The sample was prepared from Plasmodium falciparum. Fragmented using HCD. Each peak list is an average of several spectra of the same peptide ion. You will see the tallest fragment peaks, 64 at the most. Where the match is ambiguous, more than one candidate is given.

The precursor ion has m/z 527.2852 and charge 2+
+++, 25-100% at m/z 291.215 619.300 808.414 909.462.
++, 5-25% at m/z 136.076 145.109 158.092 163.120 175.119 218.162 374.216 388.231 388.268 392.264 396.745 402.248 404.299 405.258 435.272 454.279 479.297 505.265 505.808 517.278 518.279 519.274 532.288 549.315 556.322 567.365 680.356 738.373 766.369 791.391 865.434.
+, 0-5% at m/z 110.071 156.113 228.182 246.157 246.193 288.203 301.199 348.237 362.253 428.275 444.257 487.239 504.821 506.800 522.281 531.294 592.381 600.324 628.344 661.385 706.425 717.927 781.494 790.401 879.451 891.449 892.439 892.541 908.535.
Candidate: (itraq4)-TQMNFIR (0.99)
Elemental formula: C43[13C]3H76N13[15N]O12S | Stretches of unproven order: none
Identified fragments:
145.109	intact tag
158.092	y1-NH3+
175.119	y1+
218.162	a1+
246.157	b1+
288.203	y2+
374.216	b2+
435.272	y3+
518.279	precursor-H2O++
532.288	y4-NH3+
549.315	y4+
619.300	b4+
680.356	y5+
738.373	a5+
766.369	b5+
791.391	y6-NH3+
808.414	y6+
879.451	b6+